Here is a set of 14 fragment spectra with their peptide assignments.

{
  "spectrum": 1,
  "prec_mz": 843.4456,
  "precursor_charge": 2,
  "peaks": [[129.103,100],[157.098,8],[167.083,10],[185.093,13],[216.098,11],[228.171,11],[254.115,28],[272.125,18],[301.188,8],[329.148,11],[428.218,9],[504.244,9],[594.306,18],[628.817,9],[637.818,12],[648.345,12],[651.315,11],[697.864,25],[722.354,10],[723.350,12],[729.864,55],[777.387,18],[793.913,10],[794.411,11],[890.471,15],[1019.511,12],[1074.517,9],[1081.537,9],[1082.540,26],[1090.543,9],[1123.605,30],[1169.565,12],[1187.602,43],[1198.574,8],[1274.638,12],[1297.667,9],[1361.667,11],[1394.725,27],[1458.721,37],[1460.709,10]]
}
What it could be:
- VKPSSPAELESLM[Oxidation]GPK: high, 99%
Mass error: +3.6 ppm; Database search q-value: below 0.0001
Ion assignments:
- 129.103: y1-H2O
- 729.864: y14(2+)
- 1187.602: y11
- 1458.721: y14
- 1123.605: y11-CH4SO
- 254.115: internal PSS-H2O
- 1394.725: y14-CH4SO
- 697.864: y14-CH4SO(2+)
- 777.387: y7
- 594.306: y11(2+)
- 272.125: internal PSS
- 890.471: y8
- 185.093: internal PS
- 648.345: y6
- 1274.638: y12
- 637.818: y12(2+)
- 1019.511: y9
- 228.171: b2
- 794.411: y15(2+) iso1
- 1361.667: y13
- 793.913: y15(2+)
- 167.083: internal PS-H2O
- 628.817: y12-H2O(2+)
- 1090.543: y10
- 1297.667: y13-CH4SO
- 301.188: y3
- 157.098: internal PS-CO

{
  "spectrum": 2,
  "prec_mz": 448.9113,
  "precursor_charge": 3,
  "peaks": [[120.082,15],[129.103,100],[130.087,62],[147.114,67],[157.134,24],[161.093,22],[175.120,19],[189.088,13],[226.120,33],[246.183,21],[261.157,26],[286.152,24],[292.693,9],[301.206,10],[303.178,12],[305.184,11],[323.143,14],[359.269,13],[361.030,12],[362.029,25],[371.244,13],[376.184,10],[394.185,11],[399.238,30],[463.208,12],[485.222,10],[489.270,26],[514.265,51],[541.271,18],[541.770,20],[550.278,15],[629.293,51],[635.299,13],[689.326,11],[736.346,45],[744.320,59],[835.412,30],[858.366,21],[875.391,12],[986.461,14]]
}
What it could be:
- REIDDDNKIVK: high, 99%
Mass error: +5.6 ppm; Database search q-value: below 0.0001
Ion assignments:
- 129.103: y1-H2O
- 147.114: y1
- 130.087: y1-NH3
- 744.320: b6
- 514.265: b4
- 629.293: b5
- 399.238: b3
- 286.152: b2
- 246.183: y2
- 858.366: b7
- 541.770: b9-H2O(2+) iso1
- 541.271: b9-H2O(2+)
- 550.278: b9(2+)
- 986.461: b8
- 371.244: a3
- 359.269: y3
- 301.206: y5(2+)
- 485.222: b8-NH3(2+)
- 292.693: y5-NH3(2+)

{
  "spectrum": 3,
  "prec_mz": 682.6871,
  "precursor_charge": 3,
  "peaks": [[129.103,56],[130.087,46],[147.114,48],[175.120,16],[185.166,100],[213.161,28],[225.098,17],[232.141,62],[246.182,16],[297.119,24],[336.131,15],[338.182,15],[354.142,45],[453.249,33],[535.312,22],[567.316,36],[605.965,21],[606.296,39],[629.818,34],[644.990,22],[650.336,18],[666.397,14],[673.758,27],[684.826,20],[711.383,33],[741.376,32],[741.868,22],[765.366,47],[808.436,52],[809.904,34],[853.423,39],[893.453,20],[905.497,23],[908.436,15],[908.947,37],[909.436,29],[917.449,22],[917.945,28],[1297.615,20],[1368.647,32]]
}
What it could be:
- LVQSHLASSTEKDDSTTVK: high, 99%
Mass error: +5.8 ppm; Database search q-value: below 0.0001; Organism: Arabidopsis thaliana
Ion assignments:
- 185.166: a2
- 129.103: y1-H2O
- 147.114: y1
- 765.366: y7
- 130.087: y1-NH3
- 853.423: y16(2+)
- 908.947: y17-NH3(2+)
- 809.904: y15(2+)
- 453.249: b9-H2O(2+)
- 1368.647: y13
- 741.376: y14(2+)
- 917.945: y17(2+) iso1
- 213.161: b2
- 905.497: b9-H2O
- 917.449: y17(2+)
- 644.990: y18(3+)
- 535.312: y5
- 893.453: y8
- 684.826: y13(2+)
- 1297.615: y12
- 650.336: y6
- 225.098: internal SH
- 246.182: y2
- 908.436: y17-H2O(2+)
- 338.182: internal SHL

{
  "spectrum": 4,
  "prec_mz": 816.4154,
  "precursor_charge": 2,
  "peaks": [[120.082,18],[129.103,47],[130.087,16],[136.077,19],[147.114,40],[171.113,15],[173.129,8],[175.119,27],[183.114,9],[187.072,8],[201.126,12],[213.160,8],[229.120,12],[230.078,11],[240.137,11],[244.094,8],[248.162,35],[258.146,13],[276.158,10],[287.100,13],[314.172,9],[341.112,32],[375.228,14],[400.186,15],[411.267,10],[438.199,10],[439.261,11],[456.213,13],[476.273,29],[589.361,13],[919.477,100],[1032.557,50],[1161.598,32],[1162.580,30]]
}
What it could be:
- LGNDAEISQDLTVEK: high, 99%
Mass error: +6.9 ppm; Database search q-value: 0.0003
Ion assignments:
- 919.477: y8
- 1032.557: y9
- 129.103: y1-H2O
- 147.114: y1
- 1161.598: y10
- 476.273: y4
- 130.087: y1-NH3
- 171.113: b2
- 400.186: b4
- 375.228: y3
- 287.100: internal GND
- 258.146: y2-H2O
- 589.361: y5
- 201.126: internal IS
- 229.120: internal DL
- 230.078: internal ND
- 276.158: y2
- 183.114: internal IS-H2O
- 314.172: internal AEI
- 244.094: internal QD
- 173.129: internal IS-CO
- 187.072: internal DA

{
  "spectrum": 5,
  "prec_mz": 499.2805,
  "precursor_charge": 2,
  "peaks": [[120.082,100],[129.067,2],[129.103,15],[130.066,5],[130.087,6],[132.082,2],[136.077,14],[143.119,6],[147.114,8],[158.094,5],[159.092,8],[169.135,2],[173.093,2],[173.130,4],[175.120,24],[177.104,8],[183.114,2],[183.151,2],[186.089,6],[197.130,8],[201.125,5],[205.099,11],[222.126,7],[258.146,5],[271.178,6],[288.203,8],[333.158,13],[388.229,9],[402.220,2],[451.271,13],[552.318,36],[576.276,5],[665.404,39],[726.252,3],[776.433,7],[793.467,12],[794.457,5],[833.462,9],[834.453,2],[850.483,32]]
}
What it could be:
- FGQLTYLR: high, 99%
Mass error: +7.2 ppm; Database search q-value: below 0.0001
Ion assignments:
- 120.082: imm. F
- 665.404: y5
- 552.318: y4
- 850.483: y7
- 175.120: y1
- 136.077: imm. Y
- 333.158: b3
- 451.271: y3
- 793.467: y6
- 205.099: b2
- 388.229: y6-H2O(2+)
- 833.462: y7-NH3
- 177.104: a2
- 288.203: y2
- 776.433: y6-NH3
- 186.089: internal GQ
- 271.178: y2-NH3
- 158.094: y1-NH3

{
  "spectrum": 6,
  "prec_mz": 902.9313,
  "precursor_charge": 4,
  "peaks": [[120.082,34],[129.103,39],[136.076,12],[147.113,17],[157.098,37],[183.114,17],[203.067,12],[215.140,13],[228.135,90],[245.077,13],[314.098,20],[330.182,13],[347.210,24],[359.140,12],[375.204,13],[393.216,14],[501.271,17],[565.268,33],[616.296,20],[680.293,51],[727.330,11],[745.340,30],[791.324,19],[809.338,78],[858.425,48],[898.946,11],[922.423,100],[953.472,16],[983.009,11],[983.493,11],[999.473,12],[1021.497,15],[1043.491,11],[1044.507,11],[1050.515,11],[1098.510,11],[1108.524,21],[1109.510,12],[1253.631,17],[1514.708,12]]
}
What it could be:
- GVAFPTC[Carbamidomethyl]ISVNNTVGHFSPLASDESVLEDGDM[Oxidation]VK: fairly high, 90%
Mass error: +4.2 ppm; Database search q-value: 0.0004; Organism: Arabidopsis thaliana
Ion assignments:
- 922.423: y8
- 228.135: b3
- 809.338: y7
- 680.293: y6
- 858.425: y8-CH4SO
- 129.103: a2
- 157.098: b2
- 120.082: imm. F
- 565.268: y5
- 745.340: y7-CH4SO
- 347.210: a4
- 1108.524: y10
- 616.296: y6-CH4SO
- 791.324: y7-H2O
- 501.271: y5-CH4SO
- 147.113: y1
- 1021.497: y9
- 393.216: y3
- 375.204: b4
- 245.077: internal DE
- 203.067: internal SD
- 359.140: internal PTC[Carbamidomethyl]

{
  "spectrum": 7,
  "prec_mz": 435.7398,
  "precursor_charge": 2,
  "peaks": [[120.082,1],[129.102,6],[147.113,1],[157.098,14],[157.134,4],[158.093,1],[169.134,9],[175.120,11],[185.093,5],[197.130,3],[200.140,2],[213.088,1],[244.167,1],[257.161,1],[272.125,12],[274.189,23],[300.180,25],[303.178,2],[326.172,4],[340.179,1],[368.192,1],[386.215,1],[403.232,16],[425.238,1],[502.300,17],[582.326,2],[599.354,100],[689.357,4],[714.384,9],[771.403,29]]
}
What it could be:
- VGDPVEVR: high, 99%
Mass error: +5.0 ppm; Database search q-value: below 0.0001
Ion assignments:
- 599.354: y5
- 771.403: y7
- 300.180: y5(2+)
- 274.189: y2
- 502.300: y4
- 403.232: y3
- 157.098: b2
- 272.125: b3
- 175.120: y1
- 714.384: y6
- 169.134: internal PV-CO
- 129.102: a2
- 185.093: internal DP-CO
- 326.172: internal PVE
- 197.130: internal PV
- 582.326: y5-NH3
- 158.093: y1-NH3
- 257.161: y2-NH3
- 213.088: internal DP
- 425.238: internal PVEV

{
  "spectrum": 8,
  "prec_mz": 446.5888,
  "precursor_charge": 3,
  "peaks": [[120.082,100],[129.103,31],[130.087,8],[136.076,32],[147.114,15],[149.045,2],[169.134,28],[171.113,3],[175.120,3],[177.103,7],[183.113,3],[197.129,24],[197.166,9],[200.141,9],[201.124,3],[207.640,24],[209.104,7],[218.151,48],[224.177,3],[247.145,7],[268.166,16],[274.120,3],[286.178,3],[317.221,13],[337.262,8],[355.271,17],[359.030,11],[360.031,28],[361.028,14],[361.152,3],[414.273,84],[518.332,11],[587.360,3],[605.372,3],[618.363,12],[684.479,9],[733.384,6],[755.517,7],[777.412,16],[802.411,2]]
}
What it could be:
- KLLYSDGFPVAK: high, 99%
Mass error: +4.1 ppm; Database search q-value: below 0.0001; Organism: Arabidopsis thaliana
Ion assignments:
- 120.082: imm. F
- 414.273: y4
- 218.151: y2
- 136.076: imm. Y
- 129.103: y1-H2O
- 169.134: b3-H2O(2+)
- 207.640: y4(2+)
- 197.129: internal PV
- 355.271: b3
- 268.166: internal PVA
- 777.412: b7
- 147.114: y1
- 317.221: y3
- 618.363: y6
- 518.332: b4
- 200.141: y2-H2O
- 337.262: b3-H2O
- 130.087: y1-NH3
- 733.384: y7
- 605.372: b5
- 201.124: y2-NH3
- 224.177: b2-H2O
- 171.113: internal VA
- 587.360: b5-H2O
- 802.411: y8-H2O

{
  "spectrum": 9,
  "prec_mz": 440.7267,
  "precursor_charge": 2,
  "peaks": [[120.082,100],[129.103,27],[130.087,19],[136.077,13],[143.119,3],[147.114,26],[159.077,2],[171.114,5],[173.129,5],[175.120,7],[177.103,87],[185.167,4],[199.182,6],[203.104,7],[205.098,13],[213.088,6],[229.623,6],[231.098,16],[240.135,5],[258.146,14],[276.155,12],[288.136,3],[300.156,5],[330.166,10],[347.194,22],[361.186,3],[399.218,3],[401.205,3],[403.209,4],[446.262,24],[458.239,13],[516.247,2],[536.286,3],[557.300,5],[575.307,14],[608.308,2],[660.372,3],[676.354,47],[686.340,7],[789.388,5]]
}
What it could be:
- GFTEVAEK: high, 99%
Mass error: +5.7 ppm; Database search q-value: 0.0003
Ion assignments:
- 120.082: imm. F
- 177.103: a2
- 676.354: y6
- 129.103: y1-H2O
- 147.114: y1
- 446.262: y4
- 347.194: y3
- 130.087: y1-NH3
- 231.098: internal TE
- 575.307: y5
- 258.146: y2-H2O
- 205.098: b2
- 276.155: y2
- 330.166: y3-NH3
- 203.104: internal TE-CO
- 213.088: internal TE-H2O
- 300.156: internal EVA
- 171.114: internal VA
- 557.300: y5-H2O
- 403.209: y7-H2O(2+)
- 288.136: b3-H2O
- 401.205: internal TEVA
- 143.119: internal VA-CO
- 516.247: b5-H2O

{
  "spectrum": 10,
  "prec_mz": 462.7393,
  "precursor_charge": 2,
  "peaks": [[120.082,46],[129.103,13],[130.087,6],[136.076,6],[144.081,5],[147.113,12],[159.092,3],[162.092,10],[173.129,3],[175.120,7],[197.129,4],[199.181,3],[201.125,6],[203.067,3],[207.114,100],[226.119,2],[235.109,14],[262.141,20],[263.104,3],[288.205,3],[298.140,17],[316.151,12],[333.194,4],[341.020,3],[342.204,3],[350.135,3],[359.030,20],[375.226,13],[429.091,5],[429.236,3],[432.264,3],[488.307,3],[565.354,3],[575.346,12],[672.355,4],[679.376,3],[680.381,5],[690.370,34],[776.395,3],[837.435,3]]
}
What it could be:
- SFDSLLDK: high, 99%
Mass error: +4.4 ppm; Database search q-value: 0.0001
Ion assignments:
- 207.114: a2
- 120.082: imm. F
- 690.370: y6
- 262.141: y2
- 298.140: internal DSL-H2O
- 235.109: b2
- 375.226: y3
- 129.103: y1-H2O
- 575.346: y5
- 316.151: internal DSL
- 147.113: y1
- 130.087: y1-NH3
- 201.125: internal SL
- 672.355: y6-H2O
- 263.104: internal FD
- 429.236: internal DSLL
- 342.204: internal LLD
- 350.135: b3
- 488.307: y4
- 173.129: internal SL-CO
- 837.435: y7
- 203.067: internal DS

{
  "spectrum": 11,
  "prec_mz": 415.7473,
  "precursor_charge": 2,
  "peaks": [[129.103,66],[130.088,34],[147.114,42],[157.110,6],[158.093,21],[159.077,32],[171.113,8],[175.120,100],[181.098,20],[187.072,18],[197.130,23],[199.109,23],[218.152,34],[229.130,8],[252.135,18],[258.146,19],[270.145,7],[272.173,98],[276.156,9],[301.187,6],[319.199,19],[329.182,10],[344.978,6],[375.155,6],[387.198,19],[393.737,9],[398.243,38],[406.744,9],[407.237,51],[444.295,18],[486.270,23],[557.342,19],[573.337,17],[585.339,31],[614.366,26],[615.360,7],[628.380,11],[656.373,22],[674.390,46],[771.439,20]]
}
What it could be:
- RTEVVAR: high, 99%
Mass error: +3.7 ppm; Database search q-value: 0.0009; Organism: Arabidopsis thaliana
Ion assignments:
- 175.120: y1
- 407.237: precursor-NH3(2+)
- 674.390: y6
- 585.339: b5
- 486.270: b4
- 656.373: b6
- 158.093: y1-NH3
- 387.198: b3
- 557.342: a5
- 444.295: y4
- 573.337: y5
- 628.380: a6
- 329.182: y6-NH3(2+)
- 406.744: precursor-H2O(2+)
- 229.130: y2-NH3
- 157.110: y1-H2O

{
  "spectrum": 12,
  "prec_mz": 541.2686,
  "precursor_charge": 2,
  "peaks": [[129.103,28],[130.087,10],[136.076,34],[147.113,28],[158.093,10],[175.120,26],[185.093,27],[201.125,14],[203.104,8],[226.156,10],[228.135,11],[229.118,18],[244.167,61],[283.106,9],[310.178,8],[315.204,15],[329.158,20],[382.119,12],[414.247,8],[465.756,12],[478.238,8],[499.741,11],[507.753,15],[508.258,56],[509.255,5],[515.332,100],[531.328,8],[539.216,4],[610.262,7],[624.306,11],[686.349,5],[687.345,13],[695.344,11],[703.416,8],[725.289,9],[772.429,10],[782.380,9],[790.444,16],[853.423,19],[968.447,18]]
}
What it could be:
- IDASANEHPK: high, 99%
Mass error: +2.5 ppm; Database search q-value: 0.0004
Ion assignments:
- 244.167: y2
- 129.103: y1-H2O
- 147.113: y1
- 853.423: y8
- 968.447: y9
- 229.118: b2
- 201.125: a2
- 695.344: y6
- 624.306: y5
- 130.087: y1-NH3
- 226.156: y2-H2O
- 782.380: y7

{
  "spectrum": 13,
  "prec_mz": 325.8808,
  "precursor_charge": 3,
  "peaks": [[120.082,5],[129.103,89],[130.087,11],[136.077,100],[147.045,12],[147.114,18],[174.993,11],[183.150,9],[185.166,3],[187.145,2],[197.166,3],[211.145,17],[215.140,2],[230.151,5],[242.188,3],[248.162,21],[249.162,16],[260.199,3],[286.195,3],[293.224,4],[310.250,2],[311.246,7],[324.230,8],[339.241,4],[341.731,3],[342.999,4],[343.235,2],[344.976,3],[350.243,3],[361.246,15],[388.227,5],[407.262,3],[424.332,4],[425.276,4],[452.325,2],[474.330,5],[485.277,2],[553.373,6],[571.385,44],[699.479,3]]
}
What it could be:
- YIKPLLTK: high, 99%
Mass error: +4.2 ppm; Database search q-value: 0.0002
Ion assignments:
- 136.077: imm. Y
- 129.103: y1-H2O
- 571.385: y5
- 248.162: y2
- 147.114: y1
- 211.145: internal PL
- 249.162: a2
- 361.246: y3
- 130.087: y1-NH3
- 183.150: internal PL-CO
- 324.230: internal PLL
- 553.373: y5-H2O
- 474.330: y4
- 388.227: b3-NH3
- 230.151: y2-H2O
- 425.276: internal PLLT
- 339.241: internal IKP
- 242.188: internal IK
- 699.479: y6
- 286.195: y5(2+)
- 350.243: y6(2+)
- 341.731: y6-NH3(2+)
- 343.235: y3-H2O
- 215.140: internal LT
- 187.145: internal LT-CO
- 485.277: b4-NH3
- 452.325: internal IKPL

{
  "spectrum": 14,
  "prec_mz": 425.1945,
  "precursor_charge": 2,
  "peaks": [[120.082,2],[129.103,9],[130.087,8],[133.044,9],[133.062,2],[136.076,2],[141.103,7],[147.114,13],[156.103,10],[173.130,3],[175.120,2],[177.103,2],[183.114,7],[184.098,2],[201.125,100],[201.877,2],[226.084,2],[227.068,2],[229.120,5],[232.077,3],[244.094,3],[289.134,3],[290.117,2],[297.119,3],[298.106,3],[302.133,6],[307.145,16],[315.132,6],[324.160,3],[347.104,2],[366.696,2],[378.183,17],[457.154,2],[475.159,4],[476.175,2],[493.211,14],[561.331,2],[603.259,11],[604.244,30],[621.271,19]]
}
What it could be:
- DIQDAC[Carbamidomethyl]K: high, 99%
Mass error: +5.4 ppm; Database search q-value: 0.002
Ion assignments:
- 201.125: a2
- 604.244: y5-NH3
- 621.271: y5
- 378.183: y3
- 307.145: y2
- 493.211: y4
- 147.114: y1
- 603.259: y5-H2O
- 129.103: y1-H2O
- 133.044: imm. C(cam)
- 130.087: y1-NH3
- 302.133: y5-H2O(2+)
- 315.132: internal QDA
- 229.120: b2
- 244.094: internal QD
- 289.134: y2-H2O
- 232.077: internal AC[Carbamidomethyl]
- 290.117: y2-NH3
- 347.104: internal DAC[Carbamidomethyl]

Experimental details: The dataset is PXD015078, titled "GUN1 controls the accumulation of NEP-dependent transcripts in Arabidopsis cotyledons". Taxon: Arabidopsis thaliana. The digestion used trypsin. Instrument of acquisition: Q Exactive.